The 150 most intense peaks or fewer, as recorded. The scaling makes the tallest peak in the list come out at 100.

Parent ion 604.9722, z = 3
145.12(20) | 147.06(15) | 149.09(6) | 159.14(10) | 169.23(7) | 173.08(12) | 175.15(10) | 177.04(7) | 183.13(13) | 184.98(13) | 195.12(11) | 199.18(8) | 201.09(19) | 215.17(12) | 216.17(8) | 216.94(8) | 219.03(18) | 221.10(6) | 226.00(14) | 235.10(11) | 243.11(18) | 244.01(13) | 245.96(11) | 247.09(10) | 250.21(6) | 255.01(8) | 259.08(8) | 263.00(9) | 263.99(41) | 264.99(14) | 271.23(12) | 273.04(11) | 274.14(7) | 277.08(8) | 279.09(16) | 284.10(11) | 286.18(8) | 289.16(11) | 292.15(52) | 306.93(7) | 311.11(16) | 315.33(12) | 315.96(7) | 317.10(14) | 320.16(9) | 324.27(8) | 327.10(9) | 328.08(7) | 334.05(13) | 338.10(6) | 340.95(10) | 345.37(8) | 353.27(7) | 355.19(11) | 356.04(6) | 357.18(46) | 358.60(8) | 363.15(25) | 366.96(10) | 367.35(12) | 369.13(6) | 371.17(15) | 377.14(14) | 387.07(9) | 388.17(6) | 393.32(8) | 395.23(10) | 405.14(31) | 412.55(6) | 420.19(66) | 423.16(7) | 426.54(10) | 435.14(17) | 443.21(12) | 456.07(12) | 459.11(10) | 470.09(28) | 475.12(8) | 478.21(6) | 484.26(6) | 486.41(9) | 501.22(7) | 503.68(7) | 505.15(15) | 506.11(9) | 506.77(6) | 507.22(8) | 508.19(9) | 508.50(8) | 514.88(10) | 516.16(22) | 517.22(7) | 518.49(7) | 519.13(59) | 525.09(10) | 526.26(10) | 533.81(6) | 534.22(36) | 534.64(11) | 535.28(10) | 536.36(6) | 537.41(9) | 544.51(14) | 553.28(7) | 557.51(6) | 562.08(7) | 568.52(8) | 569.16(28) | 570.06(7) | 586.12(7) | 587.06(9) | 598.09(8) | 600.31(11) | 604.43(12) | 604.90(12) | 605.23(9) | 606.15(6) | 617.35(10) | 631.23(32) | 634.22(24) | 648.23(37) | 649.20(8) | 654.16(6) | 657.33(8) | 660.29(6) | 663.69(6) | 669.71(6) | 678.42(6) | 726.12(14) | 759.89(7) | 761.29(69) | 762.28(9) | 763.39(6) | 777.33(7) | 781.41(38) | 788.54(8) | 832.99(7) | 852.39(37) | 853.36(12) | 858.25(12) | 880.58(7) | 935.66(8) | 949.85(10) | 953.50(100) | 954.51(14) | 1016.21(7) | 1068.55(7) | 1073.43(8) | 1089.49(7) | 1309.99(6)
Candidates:
1) [Carbamidomethyl]-SFLENLVTAFDVGSEK | probable
PTMs: carbamidomethylation on the N-terminus
Theoretical neutral mass: 1811.8941 Da
Precursor mass error: +0.3 ppm
Bonds covered: 13 of 15
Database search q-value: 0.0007
Stretches of unproven order: L6-V7, S14-E15
Peaks accounted for:
145.12  b1
147.06  y1
263.99  a2
292.15  b2
363.15  y3
377.14  a3
405.14  b3
420.19  y4
501.22  y5-H2O
519.13  y5
534.22  b4
631.23  b5-NH3 or y12-H2O^2
634.22  y6
648.23  b5
649.20  b5 iso1
726.12  b13^2
761.29  b6 or y14^2
781.41  y7
852.39  y8
853.36  y8 iso1
953.50  y9
954.51  y9 iso1

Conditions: Protein digestion was performed with trypsin. Dissociation method: HCD. Low-resolution MS/MS; allow 0.5 m/z on fragment masses.